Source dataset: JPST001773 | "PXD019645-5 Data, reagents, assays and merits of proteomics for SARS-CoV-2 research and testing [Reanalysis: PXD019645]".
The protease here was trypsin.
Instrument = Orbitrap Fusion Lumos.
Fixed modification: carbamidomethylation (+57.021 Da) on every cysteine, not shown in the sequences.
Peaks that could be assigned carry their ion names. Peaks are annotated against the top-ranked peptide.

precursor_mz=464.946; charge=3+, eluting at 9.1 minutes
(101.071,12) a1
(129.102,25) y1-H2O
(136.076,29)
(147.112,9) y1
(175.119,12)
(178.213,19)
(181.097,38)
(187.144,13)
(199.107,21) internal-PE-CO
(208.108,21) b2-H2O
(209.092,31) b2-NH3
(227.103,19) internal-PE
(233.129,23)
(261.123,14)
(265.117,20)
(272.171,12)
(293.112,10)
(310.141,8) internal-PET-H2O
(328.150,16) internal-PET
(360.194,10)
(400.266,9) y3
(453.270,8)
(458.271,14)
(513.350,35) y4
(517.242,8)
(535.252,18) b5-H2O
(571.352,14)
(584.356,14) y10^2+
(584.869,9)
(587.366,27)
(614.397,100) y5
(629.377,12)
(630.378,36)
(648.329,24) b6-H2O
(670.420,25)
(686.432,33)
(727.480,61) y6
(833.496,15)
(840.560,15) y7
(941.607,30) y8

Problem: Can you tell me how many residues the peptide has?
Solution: Peptide length = 12 residues.

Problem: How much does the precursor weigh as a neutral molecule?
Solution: Neutral mass = 3 × (m/z − 1.00728) = 1391.816 Da.

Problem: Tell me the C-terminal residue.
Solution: The residue is lysine (K).

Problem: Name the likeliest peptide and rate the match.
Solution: QPPETLLTLRPK (prob. 99%)

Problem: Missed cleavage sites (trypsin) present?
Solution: No.